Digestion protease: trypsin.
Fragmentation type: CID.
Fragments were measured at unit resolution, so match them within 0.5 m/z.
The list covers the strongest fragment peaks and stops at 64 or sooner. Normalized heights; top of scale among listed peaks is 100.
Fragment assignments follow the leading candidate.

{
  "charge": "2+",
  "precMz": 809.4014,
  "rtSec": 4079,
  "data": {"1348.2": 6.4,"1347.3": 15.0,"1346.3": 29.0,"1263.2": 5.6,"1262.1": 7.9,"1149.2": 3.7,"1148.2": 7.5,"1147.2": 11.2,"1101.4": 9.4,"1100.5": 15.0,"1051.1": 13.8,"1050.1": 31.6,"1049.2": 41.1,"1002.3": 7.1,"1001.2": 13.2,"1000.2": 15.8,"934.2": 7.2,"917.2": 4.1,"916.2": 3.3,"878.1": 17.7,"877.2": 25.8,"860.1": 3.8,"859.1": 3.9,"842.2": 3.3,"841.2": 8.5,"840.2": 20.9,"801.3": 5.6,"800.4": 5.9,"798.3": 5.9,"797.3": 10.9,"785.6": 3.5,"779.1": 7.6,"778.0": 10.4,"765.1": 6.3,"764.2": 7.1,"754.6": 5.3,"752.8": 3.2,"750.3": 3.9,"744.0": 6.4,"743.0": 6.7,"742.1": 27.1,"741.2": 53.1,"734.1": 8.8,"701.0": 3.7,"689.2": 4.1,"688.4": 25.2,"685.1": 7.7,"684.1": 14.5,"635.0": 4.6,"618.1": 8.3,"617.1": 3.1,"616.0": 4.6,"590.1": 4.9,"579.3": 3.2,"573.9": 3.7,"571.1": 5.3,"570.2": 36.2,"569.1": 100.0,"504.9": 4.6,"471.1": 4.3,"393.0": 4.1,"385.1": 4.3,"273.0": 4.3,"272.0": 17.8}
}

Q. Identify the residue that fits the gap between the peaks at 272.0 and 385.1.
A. With a residue mass of 113.1, leucine or isoleucine (L/I) matches the gap of 113.1.

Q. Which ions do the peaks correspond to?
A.
mz,ion
272.0,y2
385.1,y3
569.1,y5
684.1,y6
741.2,y7
840.2,y8
1000.2,y9
1147.2,y10
688.4,y12++
752.8,y13++
471.1,b4
618.1,b5
778.0,b6
877.2,b7
934.2,b8
1049.2,b9
1346.3,b12
859.1,b7-H2O
916.2,b8-H2O
590.1,a5
750.3,a6
570.2,y5 isotope
685.1,y6 isotope
742.1,y7 isotope
841.2,y8 isotope
878.1,b7 isotope
1050.1,b9 isotope
1148.2,y10 isotope
1347.3,b12 isotope

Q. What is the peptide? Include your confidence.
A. IELDFC[+57.0215]VGDPSLPR
Confidence: 99%

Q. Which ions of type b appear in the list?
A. b4, b5, b6, b7, b8, b9 and b12.